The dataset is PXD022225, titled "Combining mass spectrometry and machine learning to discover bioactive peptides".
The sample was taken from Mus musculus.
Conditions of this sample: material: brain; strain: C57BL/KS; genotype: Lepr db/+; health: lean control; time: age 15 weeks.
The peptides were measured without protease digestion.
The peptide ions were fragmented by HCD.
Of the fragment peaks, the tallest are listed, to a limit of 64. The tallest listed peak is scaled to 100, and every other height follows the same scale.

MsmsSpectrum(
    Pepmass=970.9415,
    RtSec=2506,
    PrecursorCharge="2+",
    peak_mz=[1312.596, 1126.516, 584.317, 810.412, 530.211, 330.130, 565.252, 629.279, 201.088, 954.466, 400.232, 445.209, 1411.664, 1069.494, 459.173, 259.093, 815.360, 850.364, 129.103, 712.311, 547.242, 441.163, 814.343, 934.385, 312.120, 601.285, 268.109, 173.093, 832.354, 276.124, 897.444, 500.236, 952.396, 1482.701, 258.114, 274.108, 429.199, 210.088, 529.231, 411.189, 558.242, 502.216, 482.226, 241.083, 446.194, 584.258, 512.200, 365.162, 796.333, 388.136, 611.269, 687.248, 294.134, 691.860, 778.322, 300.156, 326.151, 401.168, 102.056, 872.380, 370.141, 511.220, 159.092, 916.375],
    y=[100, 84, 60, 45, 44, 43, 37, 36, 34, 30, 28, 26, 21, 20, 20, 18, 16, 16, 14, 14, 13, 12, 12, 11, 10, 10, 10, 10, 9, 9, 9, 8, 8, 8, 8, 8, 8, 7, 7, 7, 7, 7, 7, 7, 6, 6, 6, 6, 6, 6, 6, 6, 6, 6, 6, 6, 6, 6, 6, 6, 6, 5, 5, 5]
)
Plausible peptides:
- AEEEAVWGDGSPEPSPRE-[Amidated] (0.99)
Modified residues: amidation on the C-terminus
Calculated mass: 1939.8548 Da
Mass error: +7.0 ppm
Share of listed intensity explained: 70%
Bonds covered: 12 of 17
Precursor neutral mass: 1939.868 Da
Residues the ladder does not order: A1-E2, P12-E13, P14-S15, P16-E18
Peak identities:
y3 400.232
y5 584.317
y7 810.412
y8 897.444
y9 954.466
y10 1069.494
y11 1126.516
y12 1312.596
y13 1411.664
y14 1482.701
b2 201.088
b3 330.130
b4 459.173
b5 530.211
b6 629.279
b7 815.360
b8 872.380
b3-18 312.120
b4-18 441.163
b5-18 512.200
b6-18 611.269
a2 173.093
a5 502.216
a6 601.285
int EE-18 241.083
int EE 259.093
int EAV 300.156
int EEE 388.136
int SPEP 411.189
int EEAV 429.199
immonium E 102.056
immonium W 159.092